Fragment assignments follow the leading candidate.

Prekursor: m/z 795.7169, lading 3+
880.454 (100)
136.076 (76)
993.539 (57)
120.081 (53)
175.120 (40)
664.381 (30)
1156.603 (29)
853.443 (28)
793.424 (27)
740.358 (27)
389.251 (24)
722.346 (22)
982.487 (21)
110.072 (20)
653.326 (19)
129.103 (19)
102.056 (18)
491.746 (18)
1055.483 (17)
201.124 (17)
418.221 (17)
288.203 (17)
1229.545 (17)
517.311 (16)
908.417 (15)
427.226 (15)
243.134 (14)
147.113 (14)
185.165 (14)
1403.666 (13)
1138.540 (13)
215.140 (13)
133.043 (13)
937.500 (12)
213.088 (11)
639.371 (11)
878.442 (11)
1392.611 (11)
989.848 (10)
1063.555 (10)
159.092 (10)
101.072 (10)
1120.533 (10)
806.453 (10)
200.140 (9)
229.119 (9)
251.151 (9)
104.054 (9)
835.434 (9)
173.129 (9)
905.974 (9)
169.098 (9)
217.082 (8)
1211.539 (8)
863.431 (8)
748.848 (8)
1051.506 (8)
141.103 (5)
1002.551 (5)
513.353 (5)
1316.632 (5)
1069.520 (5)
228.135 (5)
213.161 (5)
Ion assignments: 101.072 -> immonium Q, 102.056 -> immonium E, 110.072 -> immonium H, 120.081 -> immonium F, 133.043 -> immonium C(cam), 136.076 -> immonium Y, 173.129 -> LS-CO internal, 175.120 -> y1, 201.124 -> LS internal, 215.140 -> TI internal, 217.082 -> ES internal, 229.119 -> LD internal, 243.134 -> LE internal, 251.151 -> b2, 288.203 -> y2, 389.251 -> y3, 418.221 -> b8-H2O^2, 427.226 -> b8^2, 491.746 -> b9^2, 517.311 -> y4, 653.326 -> b6, 664.381 -> y5, 722.346 -> b7-H2O, 740.358 -> b7, 793.424 -> y6, 835.434 -> b8-H2O, 853.443 -> b8, 863.431 -> y7-NH3, 880.454 -> y7, 982.487 -> b9, 993.539 -> y8, 1051.506 -> b10-H2O, 1069.520 -> b10, 1156.603 -> y9, 1211.539 -> b11-H2O, 1229.545 -> b11, 1316.632 -> y10, 1392.611 -> b12, 1403.666 -> y11
Shortlist: {"HLSSLDSLESC(cam)YLSEFQTIR": "99%"}
Elemental formula: C103H161N27O36S
Calculated monoisotopic mass: 2384.1318 Da
Mass error: -1.2 ppm
Cleavages seen: 15 of 19
Species: Homo sapiens
Observed mass: 2384.129 Da
Order taken from the database: H1-L2, S3-D6

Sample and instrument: Origin (species): Homo sapiens. Experimental condition: material: kidney tissue; method: LC-MS/MS, Q Exactive HF. The protein sample was treated with trypsin for digestion. Fragmentation mode: HCD.